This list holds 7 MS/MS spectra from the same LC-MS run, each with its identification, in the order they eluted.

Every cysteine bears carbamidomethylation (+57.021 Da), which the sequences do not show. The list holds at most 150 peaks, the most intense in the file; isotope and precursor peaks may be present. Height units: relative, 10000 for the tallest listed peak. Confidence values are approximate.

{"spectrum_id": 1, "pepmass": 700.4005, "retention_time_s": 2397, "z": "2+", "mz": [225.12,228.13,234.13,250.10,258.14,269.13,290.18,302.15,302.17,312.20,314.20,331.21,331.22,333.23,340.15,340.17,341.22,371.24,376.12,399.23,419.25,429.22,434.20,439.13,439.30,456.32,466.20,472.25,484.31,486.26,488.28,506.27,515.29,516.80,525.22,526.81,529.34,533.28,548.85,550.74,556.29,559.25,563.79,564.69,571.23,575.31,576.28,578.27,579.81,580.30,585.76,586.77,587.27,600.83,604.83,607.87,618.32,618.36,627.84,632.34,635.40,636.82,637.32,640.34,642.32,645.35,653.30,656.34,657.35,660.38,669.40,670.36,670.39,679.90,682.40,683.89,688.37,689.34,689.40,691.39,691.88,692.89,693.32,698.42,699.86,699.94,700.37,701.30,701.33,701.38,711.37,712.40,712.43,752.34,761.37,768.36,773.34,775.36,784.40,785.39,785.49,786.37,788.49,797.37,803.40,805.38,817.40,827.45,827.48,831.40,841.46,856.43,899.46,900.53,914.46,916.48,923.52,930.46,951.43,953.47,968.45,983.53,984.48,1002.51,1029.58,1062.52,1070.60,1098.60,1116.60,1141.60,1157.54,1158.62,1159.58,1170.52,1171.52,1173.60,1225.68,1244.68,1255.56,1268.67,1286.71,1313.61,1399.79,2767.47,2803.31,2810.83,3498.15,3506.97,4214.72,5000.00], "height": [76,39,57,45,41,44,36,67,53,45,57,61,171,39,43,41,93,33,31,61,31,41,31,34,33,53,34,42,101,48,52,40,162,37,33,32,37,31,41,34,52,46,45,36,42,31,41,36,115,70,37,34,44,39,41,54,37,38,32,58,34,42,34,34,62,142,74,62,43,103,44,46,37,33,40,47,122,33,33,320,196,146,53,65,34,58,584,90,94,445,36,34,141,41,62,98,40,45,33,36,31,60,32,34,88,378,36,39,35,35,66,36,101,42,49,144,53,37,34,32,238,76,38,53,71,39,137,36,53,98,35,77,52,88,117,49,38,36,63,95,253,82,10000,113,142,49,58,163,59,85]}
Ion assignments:
1399.79: parent
691.39: parent-H2O 2+
1286.71: y10
691.88: parent-NH3 2+
331.22: y2
515.29: y8 2+
916.48: y7
712.43: b6
688.37: y5
579.81: y9 2+
484.31: b4
899.46: y7-NH3
1141.60: y9-NH3
803.40: y6
1158.62: y9
1029.58: y8
841.46: b7
786.37: y6-NH3
314.20: y2-NH3
456.32: a4
670.36: y5-H2O
429.22: y3-NH3
604.83: b10-NH3 2+
1225.68: b10
785.39: y6-H2O
Candidate: IKEILDELDRR
Posterior probability: 0.90
Lower-ranked matches: none
Modified residues: none
Calculated mass: 1398.7831 Da
Explained intensity: 61%
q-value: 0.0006

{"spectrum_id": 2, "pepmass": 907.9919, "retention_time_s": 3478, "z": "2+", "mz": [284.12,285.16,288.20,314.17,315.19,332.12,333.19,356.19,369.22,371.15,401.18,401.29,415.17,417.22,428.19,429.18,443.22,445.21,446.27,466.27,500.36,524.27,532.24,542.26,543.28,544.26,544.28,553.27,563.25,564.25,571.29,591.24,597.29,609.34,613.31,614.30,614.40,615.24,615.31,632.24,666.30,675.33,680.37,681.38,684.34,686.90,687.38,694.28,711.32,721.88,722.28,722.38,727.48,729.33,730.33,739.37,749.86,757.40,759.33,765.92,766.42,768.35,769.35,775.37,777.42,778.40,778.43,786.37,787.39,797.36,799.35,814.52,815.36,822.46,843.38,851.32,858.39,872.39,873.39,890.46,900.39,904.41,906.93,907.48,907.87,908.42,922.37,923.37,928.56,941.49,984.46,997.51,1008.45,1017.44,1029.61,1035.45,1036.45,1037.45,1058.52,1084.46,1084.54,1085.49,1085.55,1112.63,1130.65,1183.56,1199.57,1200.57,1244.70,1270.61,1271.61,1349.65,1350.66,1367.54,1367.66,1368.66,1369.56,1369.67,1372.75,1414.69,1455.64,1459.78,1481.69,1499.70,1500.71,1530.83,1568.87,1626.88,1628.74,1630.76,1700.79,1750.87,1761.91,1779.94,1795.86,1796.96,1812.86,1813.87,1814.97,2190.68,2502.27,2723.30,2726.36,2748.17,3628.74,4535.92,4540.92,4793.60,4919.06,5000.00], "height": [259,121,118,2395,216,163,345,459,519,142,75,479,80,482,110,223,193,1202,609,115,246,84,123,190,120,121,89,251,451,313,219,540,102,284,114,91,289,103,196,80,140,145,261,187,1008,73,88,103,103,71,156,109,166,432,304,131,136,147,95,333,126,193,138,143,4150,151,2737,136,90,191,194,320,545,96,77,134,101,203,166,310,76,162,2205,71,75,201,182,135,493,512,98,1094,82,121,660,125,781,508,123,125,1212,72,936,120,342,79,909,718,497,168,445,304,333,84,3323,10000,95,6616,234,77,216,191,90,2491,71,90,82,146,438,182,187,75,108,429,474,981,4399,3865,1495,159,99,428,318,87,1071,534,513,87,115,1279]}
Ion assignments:
1814.97: parent
1029.61: y9
1244.70: y11
928.56: y8
401.29: y3
356.19: b4
1130.65: y10
765.92: y14 2+
814.52: y7
614.40: y5
553.27: b6-H2O
500.36: y4
1372.75: y12
571.29: b6
768.35: b8-H2O
443.22: b5
1459.78: y13
727.48: y6
757.40: y14-NH3 2+
1626.88: y15-NH3
769.35: b8-H2O iso1
786.37: b8
766.42: y14 2+ iso1
285.16: b3
1112.63: y10-H2O
288.20: y2
722.38: y13-NH3 2+ iso1
984.46: b10-NH3
822.46: y15 2+
1530.83: y14
1183.56: b12-H2O
1414.69: b14
721.88: y13-NH3 2+
Candidate: GNIASQNTTNSLNVLLR
Posterior probability: 0.90
Lower-ranked matches: none
Modified residues: none
Calculated mass: 1813.9646 Da
Explained intensity: 11%
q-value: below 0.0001
Probably co-isolated: LAEMPADSGYPAYLGTR, 2+, precursor 906.44. Ions: b3 314.17, y3 333.19, b4 445.21, y4 446.27, b5 542.26, y5 609.34, b6 613.31, y6 680.37, y7 777.42, b8 815.36, b9 872.39, y9 997.51, b10 1035.45, y10 1084.54, y11 1199.57, y12 1270.61, y13 1367.66

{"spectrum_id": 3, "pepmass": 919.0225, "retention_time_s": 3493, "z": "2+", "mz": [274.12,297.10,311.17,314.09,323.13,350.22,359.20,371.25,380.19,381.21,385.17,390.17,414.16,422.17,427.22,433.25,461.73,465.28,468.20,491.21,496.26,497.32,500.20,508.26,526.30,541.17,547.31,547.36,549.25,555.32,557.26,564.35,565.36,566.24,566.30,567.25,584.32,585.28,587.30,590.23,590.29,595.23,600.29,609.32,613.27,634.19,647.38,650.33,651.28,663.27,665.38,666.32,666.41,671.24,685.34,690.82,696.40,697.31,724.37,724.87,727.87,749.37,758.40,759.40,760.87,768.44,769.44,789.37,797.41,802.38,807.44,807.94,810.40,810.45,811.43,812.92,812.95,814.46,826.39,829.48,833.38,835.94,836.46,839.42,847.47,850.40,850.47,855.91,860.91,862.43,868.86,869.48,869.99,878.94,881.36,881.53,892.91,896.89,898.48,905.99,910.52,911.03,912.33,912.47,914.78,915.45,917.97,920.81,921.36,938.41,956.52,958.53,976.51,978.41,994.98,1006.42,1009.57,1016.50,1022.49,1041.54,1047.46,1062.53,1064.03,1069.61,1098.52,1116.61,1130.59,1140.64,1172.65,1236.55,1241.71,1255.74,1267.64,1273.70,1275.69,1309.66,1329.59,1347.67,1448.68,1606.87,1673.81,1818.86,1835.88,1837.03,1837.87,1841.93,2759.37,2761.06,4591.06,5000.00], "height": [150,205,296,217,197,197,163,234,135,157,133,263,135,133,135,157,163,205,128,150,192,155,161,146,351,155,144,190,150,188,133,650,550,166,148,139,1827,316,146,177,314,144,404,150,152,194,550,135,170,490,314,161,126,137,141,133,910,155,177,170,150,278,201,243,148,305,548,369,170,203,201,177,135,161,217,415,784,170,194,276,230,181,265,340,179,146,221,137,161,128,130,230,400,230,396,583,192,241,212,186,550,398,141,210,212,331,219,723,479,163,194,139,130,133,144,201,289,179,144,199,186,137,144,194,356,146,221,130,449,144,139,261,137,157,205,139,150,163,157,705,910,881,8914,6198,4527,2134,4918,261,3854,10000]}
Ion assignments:
1837.03: parent
584.32: y5
812.95: y14 2+
1606.87: y14-H2O
564.35: b5
881.53: y8
647.38: b6-H2O
910.52: parent-NH3 2+
1172.65: y10
869.99: y15 2+ iso1
526.30: b9-H2O 2+
768.44: y7
1009.57: y9
869.48: y15 2+
350.22: b3
956.52: b8
1069.61: b9
359.20: y3
810.45: b7-H2O
433.25: b4-H2O
1273.70: y11
566.30: y5-H2O
1140.64: b10
Candidate: VLHTLTYQLALPQPSR
Posterior probability: 0.90
Lower-ranked matches: none
Modified residues: none
Calculated mass: 1836.0258 Da
Explained intensity: 20%
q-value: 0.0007

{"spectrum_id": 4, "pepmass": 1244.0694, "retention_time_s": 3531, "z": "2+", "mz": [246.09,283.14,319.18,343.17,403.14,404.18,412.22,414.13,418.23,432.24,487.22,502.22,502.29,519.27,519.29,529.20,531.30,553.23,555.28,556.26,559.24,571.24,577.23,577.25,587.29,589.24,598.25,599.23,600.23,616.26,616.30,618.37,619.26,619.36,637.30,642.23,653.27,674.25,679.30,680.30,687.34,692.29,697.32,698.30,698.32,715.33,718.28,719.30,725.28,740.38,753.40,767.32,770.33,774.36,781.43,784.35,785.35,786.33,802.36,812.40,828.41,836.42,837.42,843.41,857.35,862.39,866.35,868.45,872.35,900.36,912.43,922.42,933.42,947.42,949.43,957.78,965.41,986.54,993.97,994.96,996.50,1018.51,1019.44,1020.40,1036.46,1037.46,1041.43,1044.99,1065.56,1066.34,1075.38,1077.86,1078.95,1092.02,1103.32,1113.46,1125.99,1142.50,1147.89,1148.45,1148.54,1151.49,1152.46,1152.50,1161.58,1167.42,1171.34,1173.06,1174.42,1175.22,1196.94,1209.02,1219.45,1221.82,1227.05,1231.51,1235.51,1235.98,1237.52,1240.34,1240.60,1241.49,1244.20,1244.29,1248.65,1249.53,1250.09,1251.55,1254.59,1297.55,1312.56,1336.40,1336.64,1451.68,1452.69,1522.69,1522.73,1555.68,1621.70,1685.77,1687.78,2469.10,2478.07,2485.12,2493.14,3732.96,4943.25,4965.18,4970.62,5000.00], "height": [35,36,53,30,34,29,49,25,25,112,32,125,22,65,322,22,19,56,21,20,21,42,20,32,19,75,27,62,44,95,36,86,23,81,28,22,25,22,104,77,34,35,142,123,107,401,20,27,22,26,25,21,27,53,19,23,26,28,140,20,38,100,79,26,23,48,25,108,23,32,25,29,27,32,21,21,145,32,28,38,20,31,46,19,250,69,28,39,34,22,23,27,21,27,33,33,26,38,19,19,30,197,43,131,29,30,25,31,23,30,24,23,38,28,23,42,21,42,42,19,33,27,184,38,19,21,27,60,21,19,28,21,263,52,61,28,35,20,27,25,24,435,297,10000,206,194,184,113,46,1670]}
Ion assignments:
715.33: b7
519.29: y5
1336.64: y12
1036.46: b10
1151.49: b11
965.41: b9
697.32: b7-H2O
802.36: b8
1152.50: b11 iso1
502.22: b5
698.30: b7-NH3
868.45: y8
698.32: b7-H2O iso1
616.26: b6
1037.46: b10 iso1
599.23: b6-NH3
1452.69: y13 iso1
319.18: y3
774.36: a8
1451.68: y13
1019.44: b10-NH3
600.23: b6-NH3 iso1
1231.51: b12-NH3
1522.73: y14
403.14: b4
687.34: a7
947.42: b9-H2O
598.25: b6-H2O
1685.77: y15
784.35: b8-H2O
996.50: y9
781.43: y7
Candidate: GSEEVNVSYADPENQSYVSISGR
Posterior probability: 0.90
Lower-ranked matches: none
Modified residues: none
Calculated mass: 2486.1197 Da
Explained intensity: 16%
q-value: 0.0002

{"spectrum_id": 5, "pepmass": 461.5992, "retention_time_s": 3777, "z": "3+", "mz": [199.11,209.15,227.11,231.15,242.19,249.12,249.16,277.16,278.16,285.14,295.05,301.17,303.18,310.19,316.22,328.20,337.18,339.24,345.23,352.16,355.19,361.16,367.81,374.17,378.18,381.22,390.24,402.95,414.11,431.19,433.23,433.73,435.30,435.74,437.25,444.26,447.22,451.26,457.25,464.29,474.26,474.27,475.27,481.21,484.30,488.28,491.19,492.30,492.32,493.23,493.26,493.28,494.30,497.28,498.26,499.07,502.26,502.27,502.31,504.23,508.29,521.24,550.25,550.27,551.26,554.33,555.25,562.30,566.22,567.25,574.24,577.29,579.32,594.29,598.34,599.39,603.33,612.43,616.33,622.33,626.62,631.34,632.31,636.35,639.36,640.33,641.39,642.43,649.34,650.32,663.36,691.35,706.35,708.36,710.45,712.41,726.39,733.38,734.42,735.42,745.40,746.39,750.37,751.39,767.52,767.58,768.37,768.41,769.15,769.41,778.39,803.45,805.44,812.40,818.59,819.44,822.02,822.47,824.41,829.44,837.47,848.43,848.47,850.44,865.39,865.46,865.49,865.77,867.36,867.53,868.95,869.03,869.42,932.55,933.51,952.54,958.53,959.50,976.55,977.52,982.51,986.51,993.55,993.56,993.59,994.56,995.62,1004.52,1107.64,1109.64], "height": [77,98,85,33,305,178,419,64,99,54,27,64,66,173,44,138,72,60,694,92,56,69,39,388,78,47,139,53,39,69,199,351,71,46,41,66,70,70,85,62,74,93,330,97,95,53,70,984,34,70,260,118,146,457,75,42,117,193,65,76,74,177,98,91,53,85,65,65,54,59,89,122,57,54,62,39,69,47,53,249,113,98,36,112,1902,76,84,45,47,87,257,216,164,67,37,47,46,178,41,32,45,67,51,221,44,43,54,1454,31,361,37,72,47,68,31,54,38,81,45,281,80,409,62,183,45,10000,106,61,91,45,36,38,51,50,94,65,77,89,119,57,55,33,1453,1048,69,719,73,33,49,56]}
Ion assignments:
865.46: y7
639.36: y5
768.41: y6
993.55: y8
492.30: y4
994.56: y8 iso1
345.23: y3
497.28: y8 2+
249.16: a2
848.43: y7-NH3
374.17: internal-PEF
769.41: y6 iso1
475.27: y4-NH3
242.19: internal-IK
622.33: y5-NH3
691.35: internal-PEFFGI
433.23: y7 2+
521.24: internal-PEFF
390.24: b3
328.20: y3-NH3
488.28: y8-H2O 2+
Candidate: IYIKPEFFGIR
Posterior probability: 0.99
Lower-ranked matches: none
Modified residues: none
Calculated mass: 1381.7758 Da
Explained intensity: 65%
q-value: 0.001

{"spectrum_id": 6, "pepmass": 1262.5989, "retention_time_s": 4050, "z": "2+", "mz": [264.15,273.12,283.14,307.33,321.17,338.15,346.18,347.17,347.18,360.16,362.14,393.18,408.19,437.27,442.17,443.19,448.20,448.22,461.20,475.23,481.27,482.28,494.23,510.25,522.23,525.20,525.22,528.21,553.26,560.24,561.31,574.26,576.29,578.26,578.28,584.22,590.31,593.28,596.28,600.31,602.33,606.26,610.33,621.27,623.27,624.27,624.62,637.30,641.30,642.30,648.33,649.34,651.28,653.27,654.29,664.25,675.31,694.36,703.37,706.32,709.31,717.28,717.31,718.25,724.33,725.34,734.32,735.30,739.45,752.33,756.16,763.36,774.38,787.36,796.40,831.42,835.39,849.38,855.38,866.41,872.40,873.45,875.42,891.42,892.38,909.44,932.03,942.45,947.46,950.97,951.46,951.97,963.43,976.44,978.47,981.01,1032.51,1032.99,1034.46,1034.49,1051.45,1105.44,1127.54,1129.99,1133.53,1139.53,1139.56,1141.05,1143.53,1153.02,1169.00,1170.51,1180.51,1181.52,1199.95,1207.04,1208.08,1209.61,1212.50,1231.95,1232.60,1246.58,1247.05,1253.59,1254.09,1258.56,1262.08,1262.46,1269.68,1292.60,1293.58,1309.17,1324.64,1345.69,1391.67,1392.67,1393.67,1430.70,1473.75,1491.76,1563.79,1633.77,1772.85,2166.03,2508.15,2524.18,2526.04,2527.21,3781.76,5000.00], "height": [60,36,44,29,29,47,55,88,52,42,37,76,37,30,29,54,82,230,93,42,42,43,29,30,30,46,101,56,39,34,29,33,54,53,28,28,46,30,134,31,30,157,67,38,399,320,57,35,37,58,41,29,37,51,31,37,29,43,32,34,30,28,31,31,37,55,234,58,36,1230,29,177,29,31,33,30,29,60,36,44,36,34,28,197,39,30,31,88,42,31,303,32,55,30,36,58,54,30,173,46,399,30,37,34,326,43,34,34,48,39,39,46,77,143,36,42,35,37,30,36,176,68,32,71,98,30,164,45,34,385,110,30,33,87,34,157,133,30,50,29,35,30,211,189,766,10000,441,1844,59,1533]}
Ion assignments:
2524.18: parent
752.33: b6
1051.45: y10
1292.60: y12
1133.53: b10
734.32: b6-H2O
448.22: y4
1772.85: y17
891.42: y9
763.36: y7
1232.60: b11
1034.46: b9
606.26: b5-H2O
1254.09: parent-H2O 2+ iso1
461.20: b4
942.45: y18-NH3 2+
347.17: y3
1345.69: b12
1253.59: parent-H2O 2+
849.38: b7
735.30: b6-NH3
963.43: b8
443.19: b4-H2O
1032.51: y19 2+
1473.75: b13
360.16: b3
648.33: y6
724.33: a6
273.12: y2-NH3
1391.67: y13
950.97: y18 2+
1633.77: b14
Candidate: VMETYQPNAVVLQCGADSLTGDR
Posterior probability: 0.90
Lower-ranked matches: none
Modified residues: only the fixed ones
Calculated mass: 2523.1734 Da
Explained intensity: 58%
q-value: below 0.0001

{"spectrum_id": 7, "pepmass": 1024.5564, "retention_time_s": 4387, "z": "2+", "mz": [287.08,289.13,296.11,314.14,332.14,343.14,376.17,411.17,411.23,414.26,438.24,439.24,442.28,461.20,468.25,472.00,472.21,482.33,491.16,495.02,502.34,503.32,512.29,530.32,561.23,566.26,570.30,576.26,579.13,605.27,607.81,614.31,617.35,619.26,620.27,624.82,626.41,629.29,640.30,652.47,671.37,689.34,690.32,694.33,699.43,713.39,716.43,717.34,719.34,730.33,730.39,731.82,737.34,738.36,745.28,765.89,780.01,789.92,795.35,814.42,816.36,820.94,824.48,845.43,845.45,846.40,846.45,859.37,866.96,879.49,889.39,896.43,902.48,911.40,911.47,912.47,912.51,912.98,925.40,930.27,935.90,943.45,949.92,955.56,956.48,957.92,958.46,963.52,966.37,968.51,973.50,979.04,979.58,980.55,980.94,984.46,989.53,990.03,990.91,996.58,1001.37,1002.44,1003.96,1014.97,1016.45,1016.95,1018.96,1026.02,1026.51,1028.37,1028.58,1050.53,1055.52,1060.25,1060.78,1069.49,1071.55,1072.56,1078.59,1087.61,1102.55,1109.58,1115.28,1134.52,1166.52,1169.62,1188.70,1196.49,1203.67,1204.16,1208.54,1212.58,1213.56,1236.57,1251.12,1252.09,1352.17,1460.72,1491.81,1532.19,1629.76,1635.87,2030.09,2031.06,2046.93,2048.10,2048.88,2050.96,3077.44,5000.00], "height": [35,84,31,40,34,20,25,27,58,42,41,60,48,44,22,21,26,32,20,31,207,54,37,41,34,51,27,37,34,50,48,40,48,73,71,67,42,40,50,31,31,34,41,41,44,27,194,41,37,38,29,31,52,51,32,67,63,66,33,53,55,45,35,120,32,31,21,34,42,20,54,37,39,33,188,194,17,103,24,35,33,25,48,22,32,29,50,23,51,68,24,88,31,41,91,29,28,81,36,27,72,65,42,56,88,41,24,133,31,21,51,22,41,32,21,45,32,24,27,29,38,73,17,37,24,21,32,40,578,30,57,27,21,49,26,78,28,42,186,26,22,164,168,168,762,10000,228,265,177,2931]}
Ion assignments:
2048.10: parent
1203.67: y10
502.34: y4
716.43: y6
911.47: y15 2+
1491.81: y12
1635.87: y14
845.43: b7
789.92: y13 2+
617.35: y5
717.34: b6
902.48: y15-H2O 2+
689.34: a6
1169.62: b10
879.49: y7
Candidate: LIWGSCKPQVYVDTILR
Posterior probability: 0.90
Lower-ranked matches: none
Modified residues: only the fixed ones
Calculated mass: 2047.0925 Da
Explained intensity: 54%
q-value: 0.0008

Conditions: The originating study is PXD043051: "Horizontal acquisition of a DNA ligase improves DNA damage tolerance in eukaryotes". The biological material was derived from Adineta vaga. Sample details: material: whole animal soluble protein extract. Digest: trypsin. Spectra were acquired on timsTOF Pro.